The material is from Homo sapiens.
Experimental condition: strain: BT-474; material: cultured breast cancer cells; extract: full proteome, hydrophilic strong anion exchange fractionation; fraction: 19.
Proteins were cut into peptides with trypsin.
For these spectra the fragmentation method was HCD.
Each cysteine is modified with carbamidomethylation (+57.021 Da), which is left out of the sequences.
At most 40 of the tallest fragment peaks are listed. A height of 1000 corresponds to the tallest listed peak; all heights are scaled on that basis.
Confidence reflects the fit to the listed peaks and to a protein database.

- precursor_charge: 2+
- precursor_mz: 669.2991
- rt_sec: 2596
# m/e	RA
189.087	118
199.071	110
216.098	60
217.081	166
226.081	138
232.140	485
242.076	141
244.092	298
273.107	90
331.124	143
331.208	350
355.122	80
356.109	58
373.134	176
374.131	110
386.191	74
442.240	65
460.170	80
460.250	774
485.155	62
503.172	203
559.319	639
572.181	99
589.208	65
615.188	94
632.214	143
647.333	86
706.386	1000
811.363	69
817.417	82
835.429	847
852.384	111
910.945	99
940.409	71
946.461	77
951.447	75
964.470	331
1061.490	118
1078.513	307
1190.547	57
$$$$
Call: [Carbamyl]-SENEEFVEVGR (0.99)
Modified residues: carbamylation on the N-terminus | Chemical formula: C55H84N16O23 | Bond coverage: 8 of 10 | Source protein: cAMP-dependent protein kinase type I-alpha regulatory subunit (PRKAR1A, P10644) | Species: Homo sapiens | Precursor neutral mass: 1336.584 Da | Order taken from the database: S1-E2, G10-R11
Identified fragments:
216.098 → internal-EN-CO
226.081 → internal-EN-H2O
232.140 → y(2)
242.076 → b(2)-H2O
244.092 → internal-EN
331.208 → y(3)
355.122 → internal-ENE-H2O
373.134 → internal-ENE
374.131 → b(3)
442.240 → y(4)-H2O
460.250 → y(4)
503.172 → b(4)
559.319 → y(5)
615.188 → b(5)-NH3
632.214 → b(5)
706.386 → y(6)
817.417 → y(7)-H2O
835.429 → y(7)
946.461 → y(8)-H2O
964.470 → y(8)
1061.490 → y(9)-NH3
1078.513 → y(9)